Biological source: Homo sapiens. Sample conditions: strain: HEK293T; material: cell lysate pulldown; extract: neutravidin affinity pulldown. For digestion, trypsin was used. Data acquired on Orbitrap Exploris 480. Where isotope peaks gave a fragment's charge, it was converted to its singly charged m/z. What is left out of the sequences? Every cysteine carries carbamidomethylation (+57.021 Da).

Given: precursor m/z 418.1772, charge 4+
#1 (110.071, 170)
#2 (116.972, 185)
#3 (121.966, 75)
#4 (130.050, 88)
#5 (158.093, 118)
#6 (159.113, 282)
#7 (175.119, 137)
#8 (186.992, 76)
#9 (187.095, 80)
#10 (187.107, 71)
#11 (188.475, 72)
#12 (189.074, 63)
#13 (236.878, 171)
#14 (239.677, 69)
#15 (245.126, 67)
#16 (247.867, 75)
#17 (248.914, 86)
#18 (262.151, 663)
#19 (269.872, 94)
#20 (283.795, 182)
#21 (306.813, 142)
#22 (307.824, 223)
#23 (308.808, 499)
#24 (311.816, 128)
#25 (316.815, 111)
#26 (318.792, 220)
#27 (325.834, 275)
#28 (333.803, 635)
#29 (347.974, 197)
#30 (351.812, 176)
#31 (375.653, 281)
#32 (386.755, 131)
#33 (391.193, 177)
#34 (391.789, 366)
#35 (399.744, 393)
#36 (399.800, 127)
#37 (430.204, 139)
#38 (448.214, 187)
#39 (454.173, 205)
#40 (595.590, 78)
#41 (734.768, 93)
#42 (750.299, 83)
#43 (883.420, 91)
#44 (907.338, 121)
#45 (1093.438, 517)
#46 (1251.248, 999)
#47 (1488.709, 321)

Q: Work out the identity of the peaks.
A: 175.119 y1, 262.151 y2, 391.193 y3, 448.214 y4, 187.107 b2, 750.299 b6, 375.653 b6(2+), 283.795 b7(3+), 1093.438 b9, 158.093 y1-NH3, 245.126 y2-NH3, 187.095 y3-H2O(2+), 430.204 y4-H2O, 159.113 a2, 110.071 imm(H)

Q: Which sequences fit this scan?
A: {"SVHCEHVEDEGESR": 0.99}